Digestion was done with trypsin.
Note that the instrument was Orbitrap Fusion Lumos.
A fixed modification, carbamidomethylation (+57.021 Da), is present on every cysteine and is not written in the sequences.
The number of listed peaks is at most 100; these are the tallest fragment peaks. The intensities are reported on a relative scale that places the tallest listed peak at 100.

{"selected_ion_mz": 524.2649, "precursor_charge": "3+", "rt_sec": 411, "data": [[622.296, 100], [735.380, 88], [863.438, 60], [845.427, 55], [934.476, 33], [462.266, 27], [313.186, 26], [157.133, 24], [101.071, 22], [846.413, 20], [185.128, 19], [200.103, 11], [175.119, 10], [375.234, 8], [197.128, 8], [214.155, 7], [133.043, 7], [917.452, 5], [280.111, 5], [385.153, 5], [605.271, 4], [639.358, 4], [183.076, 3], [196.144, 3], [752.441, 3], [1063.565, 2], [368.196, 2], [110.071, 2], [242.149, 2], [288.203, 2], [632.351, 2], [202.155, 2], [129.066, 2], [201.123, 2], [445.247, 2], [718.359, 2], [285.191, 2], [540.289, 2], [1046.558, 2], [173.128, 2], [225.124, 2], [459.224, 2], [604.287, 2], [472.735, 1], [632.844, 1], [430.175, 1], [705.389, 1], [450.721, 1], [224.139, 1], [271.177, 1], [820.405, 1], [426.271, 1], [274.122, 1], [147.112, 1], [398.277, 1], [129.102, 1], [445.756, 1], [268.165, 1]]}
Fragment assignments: 175.119 (y1), 540.289 (y4), 639.358 (y5), 752.441 (y6), 1063.565 (y9), 133.043 (a1), 280.111 (a2), 110.071 (immonium H)
Proposed peptide: CFTVSSHLVEHVR
Probability: 0.90
PTMs: only the fixed ones
Monoisotopic mass: 1569.7722 Da
Precursor mass error: +0.4 ppm
Matched intensity: 6%
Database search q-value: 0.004
Measured neutral mass: 1569.773 Da